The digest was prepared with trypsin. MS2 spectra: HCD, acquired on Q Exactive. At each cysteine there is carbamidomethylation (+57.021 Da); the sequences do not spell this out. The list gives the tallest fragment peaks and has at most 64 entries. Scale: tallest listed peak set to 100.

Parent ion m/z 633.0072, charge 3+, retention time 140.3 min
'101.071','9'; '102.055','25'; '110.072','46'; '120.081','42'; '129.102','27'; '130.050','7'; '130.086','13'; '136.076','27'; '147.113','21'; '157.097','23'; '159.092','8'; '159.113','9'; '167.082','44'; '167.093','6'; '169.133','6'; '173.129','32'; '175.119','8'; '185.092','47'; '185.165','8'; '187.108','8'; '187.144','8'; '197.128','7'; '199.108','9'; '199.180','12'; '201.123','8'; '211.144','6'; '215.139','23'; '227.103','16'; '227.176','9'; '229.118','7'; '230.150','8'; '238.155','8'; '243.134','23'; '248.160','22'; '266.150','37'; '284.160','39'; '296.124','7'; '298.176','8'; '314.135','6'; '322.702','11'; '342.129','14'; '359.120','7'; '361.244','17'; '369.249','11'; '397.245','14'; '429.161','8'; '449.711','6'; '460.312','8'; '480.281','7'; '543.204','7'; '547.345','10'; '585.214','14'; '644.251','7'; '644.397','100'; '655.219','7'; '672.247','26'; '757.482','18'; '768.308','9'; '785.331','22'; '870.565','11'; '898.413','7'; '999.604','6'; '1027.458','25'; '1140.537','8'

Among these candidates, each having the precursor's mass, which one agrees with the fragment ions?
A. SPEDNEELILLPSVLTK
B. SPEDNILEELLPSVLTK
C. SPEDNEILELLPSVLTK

C fits best.

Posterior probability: 0.90
Marked peaks:
E immonium: 102.055
y1-H2O: 129.102
y1-NH3: 130.086
y1: 147.113
a2: 157.097
int. SV-CO: 159.113
b2-H2O: 167.082
b2: 185.092
int. SV: 187.108
int. LT-CO: 187.144
int. LT-H2O: 197.128
int. PE-CO: 199.108
int. IL-CO: 199.180
int. LP: 211.144
int. LT: 215.139
int. PE: 227.103
int. IL: 227.176
y2-H2O: 230.150
int. EI: 243.134
y2: 248.160
int. PSV-H2O: 266.150
int. PSV: 284.160
b3-H2O: 296.124
int. LPS: 298.176
b3: 314.135
y6(2+): 322.702
int. PED: 342.129
int. EDN: 359.120
y3: 361.244
int. LPSV: 397.245
b4: 429.161
y4: 460.312
b5: 543.204
y5: 547.345
int. PEDNE: 585.214
a6: 644.251
y6: 644.397
b6-NH3: 655.219
b6: 672.247
y7: 757.482
b7-NH3: 768.308
b7: 785.331
y8: 870.565
b8: 898.413
y9: 999.604
b9: 1027.458
b10: 1140.537